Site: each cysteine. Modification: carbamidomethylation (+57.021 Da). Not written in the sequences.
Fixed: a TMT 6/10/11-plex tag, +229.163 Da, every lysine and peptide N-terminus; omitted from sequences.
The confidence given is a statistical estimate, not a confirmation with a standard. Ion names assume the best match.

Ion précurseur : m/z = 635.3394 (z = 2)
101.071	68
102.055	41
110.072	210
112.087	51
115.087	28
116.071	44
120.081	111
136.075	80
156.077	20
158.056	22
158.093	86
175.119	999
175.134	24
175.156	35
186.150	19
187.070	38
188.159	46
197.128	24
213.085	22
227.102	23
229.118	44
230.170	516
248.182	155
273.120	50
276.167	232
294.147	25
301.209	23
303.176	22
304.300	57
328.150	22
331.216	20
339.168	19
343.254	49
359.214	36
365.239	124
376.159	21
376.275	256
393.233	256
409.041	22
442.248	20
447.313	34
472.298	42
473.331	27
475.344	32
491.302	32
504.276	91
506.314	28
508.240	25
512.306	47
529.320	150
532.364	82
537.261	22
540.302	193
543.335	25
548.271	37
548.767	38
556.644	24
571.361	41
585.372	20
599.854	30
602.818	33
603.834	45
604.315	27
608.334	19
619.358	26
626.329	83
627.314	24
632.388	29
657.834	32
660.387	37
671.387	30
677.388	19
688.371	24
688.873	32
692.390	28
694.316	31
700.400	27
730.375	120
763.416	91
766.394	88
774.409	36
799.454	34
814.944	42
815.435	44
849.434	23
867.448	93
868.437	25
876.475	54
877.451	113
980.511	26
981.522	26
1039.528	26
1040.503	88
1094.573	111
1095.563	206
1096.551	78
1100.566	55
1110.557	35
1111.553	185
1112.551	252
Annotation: 102.055 -> imm E, 112.087 -> imm R-NH3, 120.081 -> imm F, 136.075 -> imm Y, 158.093 -> y1-NH3, 175.119 -> y1, 230.170 -> tag ion, 273.120 -> y2-NH3, 328.150 -> int. PET, 365.239 -> a1, 393.233 -> b1, 504.276 -> y4, 512.306 -> a2, 540.302 -> b2, 626.329 -> parent-H2O(2+), 730.375 -> y6, 766.394 -> b4, 849.434 -> b5-H2O, 867.448 -> b5, 877.451 -> y7, 1095.563 -> b7
Interpretation: YFPETLDR (prob. 0.99)
Modifications: only the fixed ones
Backbone bonds with an ion: 5 of 7
Neutral mass: 1268.664 Da
Residues the ladder does not order: P3-E4, L6-D7

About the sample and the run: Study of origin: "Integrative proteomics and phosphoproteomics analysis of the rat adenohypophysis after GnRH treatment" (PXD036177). Organism(s): Rattus norvegicus. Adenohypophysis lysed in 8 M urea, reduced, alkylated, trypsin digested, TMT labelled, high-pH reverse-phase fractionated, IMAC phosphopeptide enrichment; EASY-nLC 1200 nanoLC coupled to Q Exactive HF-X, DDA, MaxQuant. Sample conditions: material: adenohypophysis; multiplexed conditions: negative control and GnRH (gonadorelin) treated. The protein sample was treated with trypsin for digestion. The spectra were recorded with HCD fragmentation.